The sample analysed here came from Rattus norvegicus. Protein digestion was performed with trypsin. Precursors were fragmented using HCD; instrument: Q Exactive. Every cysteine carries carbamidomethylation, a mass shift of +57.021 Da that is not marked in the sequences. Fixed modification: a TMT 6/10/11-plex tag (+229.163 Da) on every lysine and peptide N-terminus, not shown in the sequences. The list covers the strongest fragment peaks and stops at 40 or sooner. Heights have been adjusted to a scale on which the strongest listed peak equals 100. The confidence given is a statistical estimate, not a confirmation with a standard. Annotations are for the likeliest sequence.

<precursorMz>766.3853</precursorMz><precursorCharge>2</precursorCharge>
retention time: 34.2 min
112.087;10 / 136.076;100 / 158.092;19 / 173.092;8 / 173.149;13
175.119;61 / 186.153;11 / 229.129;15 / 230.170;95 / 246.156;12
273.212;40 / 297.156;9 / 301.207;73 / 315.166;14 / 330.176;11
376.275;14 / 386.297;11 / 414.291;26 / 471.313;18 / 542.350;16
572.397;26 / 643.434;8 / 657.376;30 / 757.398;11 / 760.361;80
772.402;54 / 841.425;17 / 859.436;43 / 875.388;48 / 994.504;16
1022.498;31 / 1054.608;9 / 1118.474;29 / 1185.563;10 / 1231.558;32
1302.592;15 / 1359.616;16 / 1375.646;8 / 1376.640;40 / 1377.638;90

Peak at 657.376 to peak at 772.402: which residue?
Difference 115.026, in line with aspartate (D) (residue mass 115.027).

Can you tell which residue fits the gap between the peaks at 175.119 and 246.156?
The distance between the peaks is 71.037, which fits the residue mass of alanine (A), 71.037.

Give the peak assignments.
mz,ion
136.08,imm(Y)
230.17,cleaved tag
760.36,y6
301.21,b1
175.12,y1
772.40,b6
875.39,y7
859.44,b7
273.21,a1
1231.56,y11
1022.50,b8
657.38,b5
1118.47,y10
414.29,b2
158.09,y1-NH3
471.31,b3
841.43,b7-H2O
994.50,a8
542.35,b4
229.13,y2-NH3
246.16,y2
330.18,y3-NH3
386.30,a2
1185.56,b9
112.09,imm(R-NH3)
173.09,internal-TA

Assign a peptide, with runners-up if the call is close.
ALGADDSYYTAR [confident]